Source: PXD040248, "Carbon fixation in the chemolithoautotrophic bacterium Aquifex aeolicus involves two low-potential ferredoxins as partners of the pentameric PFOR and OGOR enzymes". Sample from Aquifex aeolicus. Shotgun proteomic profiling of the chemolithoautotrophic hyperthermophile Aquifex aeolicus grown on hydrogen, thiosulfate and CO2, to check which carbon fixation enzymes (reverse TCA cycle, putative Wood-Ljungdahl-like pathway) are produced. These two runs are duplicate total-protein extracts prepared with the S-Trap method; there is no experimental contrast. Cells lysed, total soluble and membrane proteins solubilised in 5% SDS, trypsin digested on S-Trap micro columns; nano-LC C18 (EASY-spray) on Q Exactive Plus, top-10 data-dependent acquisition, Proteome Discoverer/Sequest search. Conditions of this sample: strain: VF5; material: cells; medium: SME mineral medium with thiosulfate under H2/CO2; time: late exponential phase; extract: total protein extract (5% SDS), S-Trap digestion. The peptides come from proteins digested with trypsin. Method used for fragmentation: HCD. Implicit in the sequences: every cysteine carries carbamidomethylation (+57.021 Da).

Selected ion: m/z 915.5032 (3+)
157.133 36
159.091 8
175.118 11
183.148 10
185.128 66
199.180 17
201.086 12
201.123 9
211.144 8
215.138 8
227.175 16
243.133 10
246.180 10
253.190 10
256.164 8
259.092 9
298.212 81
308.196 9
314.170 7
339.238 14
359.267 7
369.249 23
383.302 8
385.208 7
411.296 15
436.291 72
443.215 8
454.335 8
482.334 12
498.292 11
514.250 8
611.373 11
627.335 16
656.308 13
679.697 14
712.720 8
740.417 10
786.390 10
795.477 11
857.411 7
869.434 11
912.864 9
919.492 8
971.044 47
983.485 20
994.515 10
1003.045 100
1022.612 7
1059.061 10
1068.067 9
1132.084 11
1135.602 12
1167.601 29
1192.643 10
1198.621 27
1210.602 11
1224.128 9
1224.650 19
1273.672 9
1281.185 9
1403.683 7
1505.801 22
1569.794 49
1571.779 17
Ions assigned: 246.180 = y2 +VK; 359.267 = y3 +I; 869.434 = y7; 983.485 = y8 +N; 1210.602 = y10 +NI; 1569.794 = y13 +PYV; 1003.045 = y17²⁺; 1132.084 = y19²⁺ +EE; 1167.601 = y20²⁺ +A; 185.128 = b2 +AI; 298.212 = b3 +L; 411.296 = b4 +L; 482.334 = b5 +A; 611.373 = b6 +E; 740.417 = b7 +E; 919.492 = y8-CH4SO; 1505.801 = y13-CH4SO; 971.044 = y17-CH4SO²⁺; 1059.061 = y18-NH3²⁺; 1135.602 = y20-CH4SO²⁺; 157.133 = a2; 383.302 = a4; 454.335 = a5; 183.148 = int PL-CO; 199.180 = int IL-CO; 201.086 = int AE; 211.144 = int PL; 215.138 = int EI-CO; 227.175 = int IL; 243.133 = int EI; 259.092 = int EE; 308.196 = int PPL; 314.170 = int LAE; 339.238 = int PLK; 436.291 = int PPLK; 443.215 = int LAEE
Leading candidate: AILLAEEPPLKPYVNINFM[Oxidation]SEIVK
Assignment confidence: 99%
Next best: n/a
Mods: oxidation on M19; Elemental formula: C128H206N28O36S; Explained intensity: 72%; From protein: Phosphate-specific transport system accessory protein PhoU homolog (phoU, O67053); Protein's organism: Aquifex aeolicus; Neutral mass: 2743.488 Da; Order taken from the database: A1-I2, P8-K11, P12-V14, N15-I16, F18-E21, V23-K24